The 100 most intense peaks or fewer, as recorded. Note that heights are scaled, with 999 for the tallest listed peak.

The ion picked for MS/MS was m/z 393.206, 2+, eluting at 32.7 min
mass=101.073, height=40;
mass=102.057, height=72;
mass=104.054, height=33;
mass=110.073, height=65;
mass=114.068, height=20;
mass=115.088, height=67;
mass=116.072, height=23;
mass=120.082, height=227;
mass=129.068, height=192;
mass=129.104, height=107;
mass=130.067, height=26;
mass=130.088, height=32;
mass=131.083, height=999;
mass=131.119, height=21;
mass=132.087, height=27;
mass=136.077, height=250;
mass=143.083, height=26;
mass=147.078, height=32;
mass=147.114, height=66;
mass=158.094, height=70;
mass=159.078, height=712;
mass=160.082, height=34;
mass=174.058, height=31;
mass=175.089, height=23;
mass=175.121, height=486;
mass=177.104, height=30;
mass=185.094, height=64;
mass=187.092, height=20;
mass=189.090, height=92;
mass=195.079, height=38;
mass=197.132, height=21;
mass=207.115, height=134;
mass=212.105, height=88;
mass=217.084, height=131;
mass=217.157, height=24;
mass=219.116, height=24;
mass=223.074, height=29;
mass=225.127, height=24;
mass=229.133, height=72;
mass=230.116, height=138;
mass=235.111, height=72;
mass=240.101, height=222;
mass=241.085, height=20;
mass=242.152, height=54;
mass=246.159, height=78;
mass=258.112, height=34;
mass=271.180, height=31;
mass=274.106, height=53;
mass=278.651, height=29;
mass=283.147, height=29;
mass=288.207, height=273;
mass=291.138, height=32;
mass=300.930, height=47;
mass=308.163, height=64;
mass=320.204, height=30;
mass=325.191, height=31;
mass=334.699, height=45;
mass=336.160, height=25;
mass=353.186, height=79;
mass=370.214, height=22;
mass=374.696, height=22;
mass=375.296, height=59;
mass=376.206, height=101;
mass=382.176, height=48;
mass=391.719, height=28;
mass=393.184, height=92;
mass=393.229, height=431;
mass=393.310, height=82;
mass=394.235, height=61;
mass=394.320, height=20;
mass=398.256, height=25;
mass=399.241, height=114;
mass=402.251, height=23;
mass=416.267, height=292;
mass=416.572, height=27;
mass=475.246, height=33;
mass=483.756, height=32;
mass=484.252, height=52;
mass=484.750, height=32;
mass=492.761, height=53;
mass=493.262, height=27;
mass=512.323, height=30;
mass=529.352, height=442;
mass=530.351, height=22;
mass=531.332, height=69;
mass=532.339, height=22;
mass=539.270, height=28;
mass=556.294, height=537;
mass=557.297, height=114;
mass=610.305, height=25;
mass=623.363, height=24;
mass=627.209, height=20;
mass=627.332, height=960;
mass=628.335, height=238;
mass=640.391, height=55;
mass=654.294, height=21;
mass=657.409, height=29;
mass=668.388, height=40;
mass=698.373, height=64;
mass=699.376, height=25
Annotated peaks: y(1) (175.121) | y(2) (246.159) | y(4) (556.294) | y(4)^2+ (278.651) | y(5) (627.332) | y(6) (698.373) | b(2) (159.078) | b(3) (230.116) | y(1)-NH3 (158.094) | y(2)-NH3 (229.133) | y(3)-NH3 (376.206) | y(4)-NH3 (539.270) | y(5)-NH3 (610.305) | b(3)-H2O (212.105) | a(2) (131.083) | internal AA-CO (115.088) | internal AA (143.083) | internal AY-CO (207.115) | internal FA (219.116) | internal AY (235.111) | immonium F (120.082) | immonium Y (136.077) | a(2) 13C (132.087) | b(2) 13C (160.082) | y(4) 13C (557.297) | y(5) 13C (628.335) | y(6) 13C (699.376)
Proposed sequence: SAAYFAR 0.98
Explained intensity: 55%; Bond coverage: 5 of 6; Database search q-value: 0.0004; Order taken from the database: Y4-F5

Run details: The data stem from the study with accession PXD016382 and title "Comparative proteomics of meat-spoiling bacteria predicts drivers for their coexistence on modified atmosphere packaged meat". Conditions of this sample: material: bacterial cells; medium: meat simulation medium; time: exponential growth phase. Peptides were generated by digestion with trypsin. Instrument used: Q Exactive HF-X. Fragmentation used: HCD.